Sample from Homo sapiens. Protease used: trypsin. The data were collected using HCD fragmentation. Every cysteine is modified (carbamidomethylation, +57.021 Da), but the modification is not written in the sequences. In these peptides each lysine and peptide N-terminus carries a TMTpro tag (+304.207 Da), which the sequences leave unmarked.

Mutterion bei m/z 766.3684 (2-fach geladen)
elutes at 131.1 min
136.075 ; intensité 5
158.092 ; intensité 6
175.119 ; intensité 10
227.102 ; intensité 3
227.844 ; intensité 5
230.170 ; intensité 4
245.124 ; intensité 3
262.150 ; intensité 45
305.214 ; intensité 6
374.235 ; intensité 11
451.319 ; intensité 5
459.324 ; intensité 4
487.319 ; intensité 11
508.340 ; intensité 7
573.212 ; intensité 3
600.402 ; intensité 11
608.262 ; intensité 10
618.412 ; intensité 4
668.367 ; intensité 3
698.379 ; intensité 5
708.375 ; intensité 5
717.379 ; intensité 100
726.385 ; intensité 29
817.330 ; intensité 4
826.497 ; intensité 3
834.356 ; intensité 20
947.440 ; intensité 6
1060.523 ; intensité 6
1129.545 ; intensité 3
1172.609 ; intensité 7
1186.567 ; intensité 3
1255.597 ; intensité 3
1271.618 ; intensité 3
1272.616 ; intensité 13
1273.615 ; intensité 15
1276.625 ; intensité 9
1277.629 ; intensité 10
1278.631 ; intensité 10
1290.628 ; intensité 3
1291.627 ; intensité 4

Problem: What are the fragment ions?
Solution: 175.119 -> y1, 262.150 -> y2, 608.262 -> y6, 834.356 -> y8, 947.440 -> y9, 1060.523 -> y10, 698.379 -> b3, 158.092 -> y1-NH3, 245.124 -> y2-NH3, 817.330 -> y8-NH3, 487.319 -> b2-H3PO4, 600.402 -> b3-H3PO4, 826.497 -> b5-H3PO4, 1172.609 -> b9-H3PO4, 717.379 -> p-H3PO4(2+), 227.102 -> PE internal, 573.212 -> PEGSSD internal, 305.214 -> tag ion

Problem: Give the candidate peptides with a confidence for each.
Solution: S(ph)ILPEGSSDSR, 99%

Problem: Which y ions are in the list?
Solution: y1, y2, y6, y8, y9 and y10.

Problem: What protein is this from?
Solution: Rho guanine nucleotide exchange factor 5 (ARHGEF5, Q12774), residues 1044 to 1054.

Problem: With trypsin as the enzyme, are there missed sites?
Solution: The peptide contains none.